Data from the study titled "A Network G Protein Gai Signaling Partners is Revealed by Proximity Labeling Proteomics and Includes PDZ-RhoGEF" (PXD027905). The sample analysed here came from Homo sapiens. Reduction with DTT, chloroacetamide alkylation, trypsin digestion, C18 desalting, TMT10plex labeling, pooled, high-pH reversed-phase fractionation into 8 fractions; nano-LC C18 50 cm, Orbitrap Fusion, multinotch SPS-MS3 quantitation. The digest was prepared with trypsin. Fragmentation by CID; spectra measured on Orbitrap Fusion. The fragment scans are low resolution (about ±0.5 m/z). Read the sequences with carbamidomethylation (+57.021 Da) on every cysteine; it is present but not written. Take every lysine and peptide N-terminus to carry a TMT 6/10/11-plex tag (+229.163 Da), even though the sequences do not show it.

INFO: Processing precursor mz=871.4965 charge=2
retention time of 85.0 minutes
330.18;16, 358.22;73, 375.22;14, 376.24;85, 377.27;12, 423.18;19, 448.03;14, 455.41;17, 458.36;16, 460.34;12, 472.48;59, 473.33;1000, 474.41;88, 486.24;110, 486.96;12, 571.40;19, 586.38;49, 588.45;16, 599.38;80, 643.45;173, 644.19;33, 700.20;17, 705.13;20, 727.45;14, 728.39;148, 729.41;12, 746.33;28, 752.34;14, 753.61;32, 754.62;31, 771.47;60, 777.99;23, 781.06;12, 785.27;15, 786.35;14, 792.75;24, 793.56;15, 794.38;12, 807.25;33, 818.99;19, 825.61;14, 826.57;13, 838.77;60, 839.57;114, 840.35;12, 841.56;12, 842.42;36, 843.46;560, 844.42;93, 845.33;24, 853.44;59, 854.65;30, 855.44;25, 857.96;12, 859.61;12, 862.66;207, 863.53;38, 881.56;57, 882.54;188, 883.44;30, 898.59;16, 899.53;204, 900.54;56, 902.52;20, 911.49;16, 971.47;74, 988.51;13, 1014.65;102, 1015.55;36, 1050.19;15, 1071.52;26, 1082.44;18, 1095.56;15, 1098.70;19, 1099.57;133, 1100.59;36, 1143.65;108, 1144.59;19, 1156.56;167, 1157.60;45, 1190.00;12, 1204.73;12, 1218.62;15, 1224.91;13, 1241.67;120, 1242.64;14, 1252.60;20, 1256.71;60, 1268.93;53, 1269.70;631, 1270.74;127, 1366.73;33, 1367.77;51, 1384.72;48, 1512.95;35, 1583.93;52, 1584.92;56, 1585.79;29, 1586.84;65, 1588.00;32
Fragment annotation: 473.33 = y2, 1269.70 = b9, 843.46 = b5, 862.66 = prec-18^2+, 899.53 = y6, 882.54 = y6-17, 643.45 = y4, 1156.56 = b8, 728.39 = b4, 1099.57 = b7, 1270.74 = b9 isotope, 1241.67 = a9, 486.24 = b2, 1143.65 = y8, 1014.65 = y7, 844.42 = b5 isotope, 474.41 = y2 isotope, 376.24 = y1, 599.38 = b3, 971.47 = b6, 771.47 = y5, 1256.71 = y9, 881.56 = y6-18, 900.54 = y6 isotope, 1367.77 = y10-17, 586.38 = y3, 1384.72 = y10, 1157.60 = b8 isotope, 1015.55 = y7 isotope, 1100.59 = b7 isotope, 883.44 = y6-17 isotope, 1071.52 = a7, 1144.59 = y8 isotope, 377.27 = y1 isotope, 729.41 = b4 isotope
Top hit: QQIEDQQGLPK 99%
Mods: only the fixed ones
Molecular formula: C70[13C]8H130N18[15N]2O24
Error: +0.5 ppm
Matched intensity: 75%
Backbone bonds with an ion: 10 of 10
Precursor neutral mass: 1740.978 Da
Residues whose order the peaks leave open: none